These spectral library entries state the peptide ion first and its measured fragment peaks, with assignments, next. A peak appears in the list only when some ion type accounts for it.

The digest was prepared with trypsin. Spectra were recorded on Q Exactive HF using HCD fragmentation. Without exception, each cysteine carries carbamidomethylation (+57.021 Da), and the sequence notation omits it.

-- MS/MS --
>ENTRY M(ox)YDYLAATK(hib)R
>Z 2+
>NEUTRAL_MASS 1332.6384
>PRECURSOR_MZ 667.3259
|| m/e || Int. || ion ||
|| 175.119 || 0.122 || y1 ||
|| 247.108 || 0.060 || b2-CH4SO ||
|| 283.111 || 0.550 || a2 ||
|| 311.106 || 0.393 || b2 ||
|| 362.135 || 0.111 || b3-CH4SO ||
|| 389.251 || 0.052 || y2 ||
|| 408.122 || 0.084 || b3-H2O ||
|| 426.133 || 0.490 || b3 ||
|| 490.298 || 0.178 || y3 ||
|| 525.199 || 0.053 || b4-CH4SO ||
|| 561.202 || 0.108 || a4 ||
|| 561.336 || 0.385 || y4 ||
|| 589.198 || 0.166 || b4 ||
|| 632.373 || 1.000 || y5 ||
|| 635.328 || 0.119 || parent-CH4SO 2+ ||
|| 702.280 || 0.045 || b5 ||
|| 745.457 || 0.649 || y6 ||
|| 780.352 || 0.055 || b7-CH4SO ||
|| 908.520 || 0.473 || y7 ||
|| 1023.547 || 0.666 || y8 ||
|| 1186.606 || 0.146 || y9 ||
Reliability: 90%

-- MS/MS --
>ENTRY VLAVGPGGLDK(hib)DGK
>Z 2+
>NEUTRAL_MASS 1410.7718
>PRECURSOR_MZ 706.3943
|| m/e || Int. || ion ||
|| 171.113 || 0.090 || int AV ||
|| 185.128 || 0.049 || int LA ||
|| 185.165 || 0.348 || a2 ||
|| 204.134 || 0.138 || y2 ||
|| 212.103 || 0.037 || int GPG ||
|| 213.160 || 0.614 || b2 ||
|| 228.134 || 0.055 || int AVG ||
|| 284.197 || 0.965 || b3 ||
|| 319.161 || 0.121 || y3 ||
|| 341.218 || 0.172 || int LAVG ||
|| 355.270 || 0.175 || a4 ||
|| 383.265 || 0.066 || b4 ||
|| 412.292 || 0.078 || a5 ||
|| 440.213 || 0.030 || int PGGLD ||
|| 440.286 || 0.037 || b5 ||
|| 477.748 || 0.029 || y9-H2O 2+ ||
|| 486.753 || 0.232 || y9 2+ ||
|| 515.263 || 0.274 || y10 2+ ||
|| 533.294 || 0.148 || y4 ||
|| 564.799 || 0.075 || y11 2+ ||
|| 648.319 || 0.088 || y5 ||
|| 761.405 || 0.044 || y6 ||
|| 818.423 || 0.088 || y7 ||
|| 875.447 || 0.105 || y8 ||
|| 954.486 || 0.040 || y9-H2O ||
|| 972.499 || 0.589 || y9 ||
|| 1011.512 || 0.089 || y10-H2O ||
|| 1029.521 || 1.000 || y10 ||
|| 1128.587 || 0.177 || y11 ||
|| 1199.625 || 0.185 || y12 ||
Reliability: 90%

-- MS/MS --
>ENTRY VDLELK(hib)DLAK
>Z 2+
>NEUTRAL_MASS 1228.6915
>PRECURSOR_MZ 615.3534
|| m/e || Int. || ion ||
|| 187.108 || 0.302 || a2 ||
|| 201.123 || 0.144 || y2-NH3 ||
|| 215.103 || 0.539 || b2 ||
|| 215.139 || 0.162 || int LE-CO ||
|| 218.150 || 0.200 || y2 ||
|| 229.118 || 0.088 || int DL ||
|| 243.134 || 0.307 || int LE ||
|| 328.186 || 0.225 || b3 ||
|| 331.233 || 0.106 || y3 ||
|| 358.161 || 0.167 || int DLE ||
|| 443.249 || 0.117 || y7-NH3 2+ ||
|| 446.261 || 0.271 || y4 ||
|| 457.229 || 0.125 || b4 ||
|| 471.248 || 0.076 || int DLEL ||
|| 508.305 || 0.101 || y8 2+ ||
|| 660.391 || 0.566 || y5 ||
|| 773.476 || 1.000 || y6 ||
|| 884.509 || 0.146 || y7-H2O ||
|| 902.519 || 0.737 || y7 ||
|| 1015.602 || 0.554 || y8 ||
|| 1130.629 || 0.486 || y9 ||
Reliability: 90%

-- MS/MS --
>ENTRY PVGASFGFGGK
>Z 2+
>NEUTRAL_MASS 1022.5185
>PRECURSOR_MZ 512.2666
|| m/e || Int. || ion ||
|| 157.097 || 0.012 || int VG ||
|| 169.134 || 0.991 || a2 ||
|| 186.123 || 0.020 || y2-H2O ||
|| 197.128 || 0.277 || b2 ||
|| 204.134 || 0.044 || y2 ||
|| 254.149 || 0.082 || b3 ||
|| 261.156 || 0.122 || y3 ||
|| 297.192 || 0.027 || a4 ||
|| 319.141 || 0.018 || int GFGG ||
|| 325.187 || 0.034 || b4 ||
|| 394.208 || 0.013 || b5-H2O ||
|| 408.223 || 0.081 || y4 ||
|| 412.217 || 0.016 || b5 ||
|| 465.246 || 0.110 || y5 ||
|| 612.313 || 0.092 || y6 ||
|| 699.346 || 0.162 || y7 ||
|| 770.381 || 0.067 || y8 ||
|| 809.395 || 0.052 || y9-H2O ||
|| 827.404 || 1.000 || y9 ||
|| 926.474 || 0.312 || y10 ||
Reliability: 99%